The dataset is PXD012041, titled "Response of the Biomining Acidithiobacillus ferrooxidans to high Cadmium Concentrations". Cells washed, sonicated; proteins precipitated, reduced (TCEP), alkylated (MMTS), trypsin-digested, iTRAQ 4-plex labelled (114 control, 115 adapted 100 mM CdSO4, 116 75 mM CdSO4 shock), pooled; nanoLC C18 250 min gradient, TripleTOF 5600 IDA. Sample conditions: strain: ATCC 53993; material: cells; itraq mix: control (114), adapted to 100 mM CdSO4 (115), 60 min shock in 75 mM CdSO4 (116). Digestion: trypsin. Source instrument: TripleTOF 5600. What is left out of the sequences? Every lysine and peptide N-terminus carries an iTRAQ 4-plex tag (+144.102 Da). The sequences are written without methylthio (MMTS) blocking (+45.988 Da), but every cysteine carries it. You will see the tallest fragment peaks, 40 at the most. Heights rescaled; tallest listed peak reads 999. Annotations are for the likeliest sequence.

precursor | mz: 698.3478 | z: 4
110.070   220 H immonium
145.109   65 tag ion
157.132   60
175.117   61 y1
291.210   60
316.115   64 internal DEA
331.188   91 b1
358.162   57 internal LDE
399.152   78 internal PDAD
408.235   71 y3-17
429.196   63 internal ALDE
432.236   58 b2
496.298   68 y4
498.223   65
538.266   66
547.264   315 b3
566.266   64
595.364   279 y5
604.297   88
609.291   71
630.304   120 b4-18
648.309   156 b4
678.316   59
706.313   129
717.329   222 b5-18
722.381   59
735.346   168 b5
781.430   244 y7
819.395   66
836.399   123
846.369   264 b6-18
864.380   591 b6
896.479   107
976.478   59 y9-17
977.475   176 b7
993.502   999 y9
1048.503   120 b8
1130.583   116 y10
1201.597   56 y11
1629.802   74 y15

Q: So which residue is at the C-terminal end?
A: R (arginine).

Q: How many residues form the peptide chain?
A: 24 amino acid residues.

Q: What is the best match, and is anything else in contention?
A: WTDTSELAIALDEAHPDADVAHLR
Estimated confidence: 99%

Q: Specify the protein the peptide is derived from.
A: Fe-S assembly protein IscX (iscX, A0A2W1K649), residues 3 to 26.

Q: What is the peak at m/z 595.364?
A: Ion: y5. m/z: 595.364. Corresponds to the last 5 residues (VAHLR), charge 1+.